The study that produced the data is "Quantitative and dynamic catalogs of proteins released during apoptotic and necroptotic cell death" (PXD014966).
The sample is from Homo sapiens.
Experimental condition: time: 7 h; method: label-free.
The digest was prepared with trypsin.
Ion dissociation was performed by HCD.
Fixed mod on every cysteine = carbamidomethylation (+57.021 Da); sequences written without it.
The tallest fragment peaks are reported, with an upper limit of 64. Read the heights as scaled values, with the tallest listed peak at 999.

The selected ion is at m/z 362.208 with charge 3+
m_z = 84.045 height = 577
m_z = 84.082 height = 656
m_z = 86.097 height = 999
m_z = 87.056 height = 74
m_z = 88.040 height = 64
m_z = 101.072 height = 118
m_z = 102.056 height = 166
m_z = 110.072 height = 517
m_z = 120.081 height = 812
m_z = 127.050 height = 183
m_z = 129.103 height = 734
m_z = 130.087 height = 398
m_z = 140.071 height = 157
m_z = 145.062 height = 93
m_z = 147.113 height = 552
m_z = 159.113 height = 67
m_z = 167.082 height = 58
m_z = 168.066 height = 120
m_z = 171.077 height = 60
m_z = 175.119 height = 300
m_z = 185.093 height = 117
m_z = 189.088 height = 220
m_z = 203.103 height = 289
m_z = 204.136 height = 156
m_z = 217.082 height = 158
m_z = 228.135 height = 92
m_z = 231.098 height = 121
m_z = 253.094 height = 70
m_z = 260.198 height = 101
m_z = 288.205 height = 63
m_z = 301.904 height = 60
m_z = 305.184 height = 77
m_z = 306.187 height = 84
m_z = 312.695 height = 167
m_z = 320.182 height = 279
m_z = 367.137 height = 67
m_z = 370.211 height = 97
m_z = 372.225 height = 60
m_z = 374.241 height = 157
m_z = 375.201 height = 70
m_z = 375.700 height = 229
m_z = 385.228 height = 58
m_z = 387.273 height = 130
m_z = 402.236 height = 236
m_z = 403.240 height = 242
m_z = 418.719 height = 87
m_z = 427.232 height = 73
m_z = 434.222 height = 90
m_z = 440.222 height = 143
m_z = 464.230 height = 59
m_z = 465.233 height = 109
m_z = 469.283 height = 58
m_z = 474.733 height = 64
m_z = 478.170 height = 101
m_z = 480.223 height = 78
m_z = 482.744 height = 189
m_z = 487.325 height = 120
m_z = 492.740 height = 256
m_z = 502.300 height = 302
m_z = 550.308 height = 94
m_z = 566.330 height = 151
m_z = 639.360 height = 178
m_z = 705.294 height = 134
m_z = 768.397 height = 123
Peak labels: [(147.113, "y1 +K"), (260.198, "y2 +L"), (159.113, "y3 2+ +G"), (374.241, "b3 +LFL"), (502.300, "b4 +Q"), (639.360, "b5 +H"), (320.182, "b5 2+"), (768.397, "b6 +E"), (129.103, "y1-H2O"), (130.087, "y1-NH3"), (375.700, "b6-H2O 2+"), (84.045, "E-H2O immonium"), (84.082, "K-NH3 immonium"), (86.097, "L/I immonium"), (101.072, "Q immonium"), (102.056, "E immonium"), (110.072, "H immonium"), (120.081, "F immonium")]
ID: LFLQHEGLK (confidence 55%); alternatively LNYKPPPQK (confidence 25%)
More than one sequence is compatible with the scan.